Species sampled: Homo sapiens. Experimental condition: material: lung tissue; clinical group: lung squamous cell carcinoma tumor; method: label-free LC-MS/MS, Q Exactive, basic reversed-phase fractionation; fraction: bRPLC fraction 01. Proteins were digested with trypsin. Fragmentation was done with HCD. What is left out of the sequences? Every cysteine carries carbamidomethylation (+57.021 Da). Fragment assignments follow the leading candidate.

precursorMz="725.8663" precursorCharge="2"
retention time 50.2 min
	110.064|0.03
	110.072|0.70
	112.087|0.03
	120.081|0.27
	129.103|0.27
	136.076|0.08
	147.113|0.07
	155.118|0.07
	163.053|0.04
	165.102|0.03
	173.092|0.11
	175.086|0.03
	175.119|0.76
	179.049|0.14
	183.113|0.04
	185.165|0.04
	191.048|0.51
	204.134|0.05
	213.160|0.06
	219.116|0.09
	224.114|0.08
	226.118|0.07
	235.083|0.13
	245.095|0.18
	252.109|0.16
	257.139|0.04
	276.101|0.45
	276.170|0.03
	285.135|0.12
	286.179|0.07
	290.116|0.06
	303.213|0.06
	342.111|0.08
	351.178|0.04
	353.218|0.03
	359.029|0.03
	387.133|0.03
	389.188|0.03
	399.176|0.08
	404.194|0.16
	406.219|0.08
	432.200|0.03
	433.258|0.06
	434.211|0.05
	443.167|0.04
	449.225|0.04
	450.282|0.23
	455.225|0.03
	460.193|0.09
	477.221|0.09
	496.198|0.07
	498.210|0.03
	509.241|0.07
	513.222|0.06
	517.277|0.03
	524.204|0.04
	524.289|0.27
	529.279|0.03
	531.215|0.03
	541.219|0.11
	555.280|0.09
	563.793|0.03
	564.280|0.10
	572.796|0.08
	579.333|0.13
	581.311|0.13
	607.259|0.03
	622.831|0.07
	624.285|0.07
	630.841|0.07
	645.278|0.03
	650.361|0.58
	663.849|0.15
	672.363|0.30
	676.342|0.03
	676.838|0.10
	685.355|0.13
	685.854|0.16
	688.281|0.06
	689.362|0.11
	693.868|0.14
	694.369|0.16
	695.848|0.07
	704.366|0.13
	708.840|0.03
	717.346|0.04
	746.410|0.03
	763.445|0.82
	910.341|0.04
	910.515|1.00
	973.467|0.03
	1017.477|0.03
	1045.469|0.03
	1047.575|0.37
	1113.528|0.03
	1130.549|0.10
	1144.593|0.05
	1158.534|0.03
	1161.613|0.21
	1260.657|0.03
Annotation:
175.119: y1 +R
303.213: y2 +K
450.282: y3 +F
650.361: y5 +AE
763.445: y6 +I
910.515: y7 +F
1047.575: y8 +H
524.289: y8^2
1161.613: y9 +N
581.311: y9^2
630.841: y10^2 +V
191.048: b1 +[Carbamyl]-M[Oxidation]
290.116: b2 +V
541.219: b4 +NH
688.281: b5 +F
433.258: y3-NH3
746.410: y6-NH3
1144.593: y9-NH3
572.796: y9-NH3^2
226.118: b2-CH4SO
387.133: b3-NH3
477.221: b4-CH4SO
624.285: b5-CH4SO
163.053: a1
513.222: a4
693.868: precursor-CH4SO^2
717.346: precursor-NH3^2
224.114: internal NH-CO
252.109: internal NH
257.139: internal HF-CO
276.170: internal FK
285.135: internal HF
351.178: internal VNH
399.176: internal NHF
110.072: immonium H
112.087: immonium R-NH3
120.081: immonium F
694.369: precursor-CH4SO^2 isotope
Candidate peptides:
  [Carbamyl]-M[Oxidation]VNHFIAEFKR	0.99
Modifications: carbamylation on the N-terminus and oxidation on M1; Monoisotopic mass: 1449.7187 Da; Source protein: Heat shock cognate 71 kDa protein (HSPA8, P11142); Protein positions: 237-247; Protein's organism: Homo sapiens; Measured neutral mass: 1449.718 Da; Order not fixed by the main ion series: A7-E8